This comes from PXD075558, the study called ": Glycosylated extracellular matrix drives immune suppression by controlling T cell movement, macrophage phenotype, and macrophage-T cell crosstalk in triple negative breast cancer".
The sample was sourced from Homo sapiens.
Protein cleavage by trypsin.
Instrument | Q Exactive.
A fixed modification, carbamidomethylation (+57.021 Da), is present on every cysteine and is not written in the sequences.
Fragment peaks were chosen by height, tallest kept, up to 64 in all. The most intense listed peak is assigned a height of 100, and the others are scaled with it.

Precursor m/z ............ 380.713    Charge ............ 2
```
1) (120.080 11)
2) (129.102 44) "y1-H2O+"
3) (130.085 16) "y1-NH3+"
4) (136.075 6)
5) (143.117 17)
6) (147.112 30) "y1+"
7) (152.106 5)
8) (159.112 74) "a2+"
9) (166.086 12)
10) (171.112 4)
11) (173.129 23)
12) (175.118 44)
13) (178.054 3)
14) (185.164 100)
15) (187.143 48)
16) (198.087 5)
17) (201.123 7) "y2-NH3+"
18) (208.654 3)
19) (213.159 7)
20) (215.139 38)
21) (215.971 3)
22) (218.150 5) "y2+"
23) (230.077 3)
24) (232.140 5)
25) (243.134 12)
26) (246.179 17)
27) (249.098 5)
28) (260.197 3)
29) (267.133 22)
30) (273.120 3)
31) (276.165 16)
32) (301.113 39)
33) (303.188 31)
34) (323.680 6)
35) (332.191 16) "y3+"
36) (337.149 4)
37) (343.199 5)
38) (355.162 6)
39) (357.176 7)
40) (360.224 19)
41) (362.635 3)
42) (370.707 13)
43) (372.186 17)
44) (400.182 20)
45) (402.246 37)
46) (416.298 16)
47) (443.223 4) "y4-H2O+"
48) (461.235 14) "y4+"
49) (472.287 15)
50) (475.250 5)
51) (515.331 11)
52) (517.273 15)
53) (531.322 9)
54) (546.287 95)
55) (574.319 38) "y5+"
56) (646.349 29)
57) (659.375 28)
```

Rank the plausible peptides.
SVIENAK
P(correct): 0.85
Alternative assignments: TLAEAGAK (confidence 0.10)
Looks chimeric with: VIADNVK, charge 2, m/z 379.72; its peaks: b2+ = 213.159, y2+ = 246.179, y3+ = 360.224, y4+ = 475.250, y5+ = 546.287, y6+ = 659.375